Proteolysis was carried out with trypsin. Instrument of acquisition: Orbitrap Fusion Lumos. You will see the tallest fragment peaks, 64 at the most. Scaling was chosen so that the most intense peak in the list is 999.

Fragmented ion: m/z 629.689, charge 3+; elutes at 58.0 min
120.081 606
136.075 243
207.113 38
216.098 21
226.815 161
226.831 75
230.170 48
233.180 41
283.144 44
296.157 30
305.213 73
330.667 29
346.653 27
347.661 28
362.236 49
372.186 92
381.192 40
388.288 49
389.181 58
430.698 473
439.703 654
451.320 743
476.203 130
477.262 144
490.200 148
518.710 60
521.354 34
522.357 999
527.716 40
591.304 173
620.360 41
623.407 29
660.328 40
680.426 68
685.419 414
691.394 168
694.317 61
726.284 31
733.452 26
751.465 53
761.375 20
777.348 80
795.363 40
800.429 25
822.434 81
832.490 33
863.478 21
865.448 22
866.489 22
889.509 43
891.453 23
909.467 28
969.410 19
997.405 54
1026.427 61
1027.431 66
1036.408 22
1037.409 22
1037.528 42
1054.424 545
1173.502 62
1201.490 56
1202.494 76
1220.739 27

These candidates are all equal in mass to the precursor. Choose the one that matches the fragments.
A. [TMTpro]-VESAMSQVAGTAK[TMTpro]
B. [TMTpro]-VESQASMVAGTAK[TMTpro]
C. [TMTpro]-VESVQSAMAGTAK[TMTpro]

Best fit: A

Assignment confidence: 0.99
Fragment annotation:
451.320 → y1
522.357 → y2
623.407 → y3
680.426 → y4
751.465 → y5
620.360 → b3
691.394 → b4
822.434 → b5
909.467 → b6
1037.528 → b7
733.452 → y5-H2O
891.453 → b6-H2O
305.213 → cleaved tag